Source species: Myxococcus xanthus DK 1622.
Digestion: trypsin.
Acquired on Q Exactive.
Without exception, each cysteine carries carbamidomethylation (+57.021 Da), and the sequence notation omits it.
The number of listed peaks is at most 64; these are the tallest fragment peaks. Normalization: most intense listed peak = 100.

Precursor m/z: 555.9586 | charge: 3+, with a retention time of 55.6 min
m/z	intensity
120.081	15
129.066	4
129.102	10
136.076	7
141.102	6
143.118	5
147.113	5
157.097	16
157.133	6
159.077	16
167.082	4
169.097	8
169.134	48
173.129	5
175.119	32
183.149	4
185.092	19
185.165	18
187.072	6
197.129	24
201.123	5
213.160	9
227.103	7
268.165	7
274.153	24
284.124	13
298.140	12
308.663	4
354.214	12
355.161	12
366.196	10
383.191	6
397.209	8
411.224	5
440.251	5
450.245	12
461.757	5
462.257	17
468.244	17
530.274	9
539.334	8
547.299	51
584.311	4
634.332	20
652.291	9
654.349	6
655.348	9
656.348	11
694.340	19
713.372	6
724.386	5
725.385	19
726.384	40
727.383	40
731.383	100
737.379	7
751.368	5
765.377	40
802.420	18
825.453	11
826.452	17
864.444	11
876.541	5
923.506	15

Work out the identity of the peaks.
{"y1": 175.119, "y4": 450.245, "y5": 547.299, "y5 2+": 274.153, "y6": 634.332, "y7": 731.383, "y7 2+": 366.196, "y8": 802.420, "b4": 397.209, "b5": 468.244, "b7": 694.340, "b8": 765.377, "b9": 864.444, "y5-NH3": 530.274, "y6-H2O 2+": 308.663, "y7-H2O": 713.372, "a2": 183.149, "a5": 440.251, "a8": 737.379, "internal GA": 129.066, "internal PA-CO": 141.102, "internal PS-CO": 157.097, "internal AD-CO": 159.077, "internal PS-H2O": 167.082, "internal PA": 169.097, "internal PS": 185.092, "internal AD": 187.072, "internal PE": 227.103, "internal VAP": 268.165, "internal PAD": 284.124, "internal APE": 298.140, "internal PADA": 355.161, "imm. F": 120.081}

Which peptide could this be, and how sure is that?
LPADAPEAVAPSPGAFR
Confidence in the match: very strong